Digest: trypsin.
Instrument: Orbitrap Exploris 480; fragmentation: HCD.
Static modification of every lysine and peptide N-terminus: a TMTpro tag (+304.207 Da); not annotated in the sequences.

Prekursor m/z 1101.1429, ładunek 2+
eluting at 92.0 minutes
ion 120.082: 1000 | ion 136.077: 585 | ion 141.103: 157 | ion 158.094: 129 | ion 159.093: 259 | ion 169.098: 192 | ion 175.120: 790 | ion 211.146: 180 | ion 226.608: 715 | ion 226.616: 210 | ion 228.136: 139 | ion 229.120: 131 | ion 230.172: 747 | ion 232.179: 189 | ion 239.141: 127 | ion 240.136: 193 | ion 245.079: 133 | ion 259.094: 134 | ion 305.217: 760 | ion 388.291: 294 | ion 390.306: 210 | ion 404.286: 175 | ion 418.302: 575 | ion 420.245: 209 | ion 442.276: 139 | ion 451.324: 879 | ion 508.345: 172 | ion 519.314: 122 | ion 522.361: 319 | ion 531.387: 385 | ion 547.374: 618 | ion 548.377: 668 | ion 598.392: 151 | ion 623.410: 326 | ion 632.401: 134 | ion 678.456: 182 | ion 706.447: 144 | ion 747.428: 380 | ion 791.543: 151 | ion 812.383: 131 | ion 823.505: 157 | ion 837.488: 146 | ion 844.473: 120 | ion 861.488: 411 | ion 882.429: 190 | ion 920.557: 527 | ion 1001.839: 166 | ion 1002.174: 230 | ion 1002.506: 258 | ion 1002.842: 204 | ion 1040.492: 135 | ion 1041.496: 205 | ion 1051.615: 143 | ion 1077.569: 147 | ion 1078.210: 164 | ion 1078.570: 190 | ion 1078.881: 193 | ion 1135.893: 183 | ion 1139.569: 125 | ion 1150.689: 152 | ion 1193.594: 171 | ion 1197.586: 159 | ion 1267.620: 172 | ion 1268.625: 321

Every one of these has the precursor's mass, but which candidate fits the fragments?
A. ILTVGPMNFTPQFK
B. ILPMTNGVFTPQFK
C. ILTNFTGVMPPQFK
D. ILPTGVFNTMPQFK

Best fit: C
Matched b and y fragment ions: 5 for A, 5 for B, 8 for C and 5 for D.

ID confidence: firm
Fragment annotation: 120.082: immonium F; 305.217: tag ion; 390.306: a1; 418.302: b1; 451.324: y1; 531.387: b2; 598.392: y2; 823.505: y4; 920.557: y5; 1051.615: b7; 1150.689: b8